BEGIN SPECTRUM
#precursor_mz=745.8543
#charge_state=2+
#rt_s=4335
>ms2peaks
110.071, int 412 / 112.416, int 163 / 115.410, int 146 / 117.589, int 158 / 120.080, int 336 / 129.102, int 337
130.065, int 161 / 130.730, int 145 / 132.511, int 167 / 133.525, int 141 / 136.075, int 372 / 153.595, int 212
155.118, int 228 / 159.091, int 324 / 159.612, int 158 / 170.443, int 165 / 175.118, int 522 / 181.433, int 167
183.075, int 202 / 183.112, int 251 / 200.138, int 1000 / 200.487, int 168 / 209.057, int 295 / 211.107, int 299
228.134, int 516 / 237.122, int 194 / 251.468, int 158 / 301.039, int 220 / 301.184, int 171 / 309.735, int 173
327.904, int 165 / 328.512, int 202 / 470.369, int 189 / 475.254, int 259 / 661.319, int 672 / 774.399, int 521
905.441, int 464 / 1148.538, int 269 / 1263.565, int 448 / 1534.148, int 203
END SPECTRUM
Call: NLDGWMLGESVNR
ID confidence: 99%
Chemical formula: C63H99N19O21S; Monoisotopic mass: 1489.6984 Da; Precursor mass error: -2.9 ppm; Share of listed intensity explained: 47%; Bonds covered: 7 of 12; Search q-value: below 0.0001; Source protein: Cobyrinate a,c-diamide synthase (cbiA, A0A0K2GBA6); Location: 60-72; Organism: Nitrospira moscoviensis; Measured neutral mass: 1489.694 Da; Order taken from the database: N1-L2, G4-W5, G8-E9, S10-N12
Fragment matches:
159.091  Imm-W
175.118  y(1)+
200.138  a(2)+
211.107  b(2)-NH3+
228.134  b(2)+
475.254  y(4)+
661.319  y(6)+
774.399  y(7)+
905.441  y(8)+
1148.538  y(10)+
1263.565  y(11)+

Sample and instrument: The material is from Nitrospira moscoviensis. The sample: run type: fraction series; strain: M-1; genome: NZ_CP011801.1; material: cells; medium: NOB mineral salts medium with nitrite; setting: membrane bioreactor, steady state; extract: soluble protein fraction, high pH reversed-phase fractionated; fraction: high pH fraction 8. Proteins were digested with trypsin. Measurements were performed with Q Exactive as the instrument.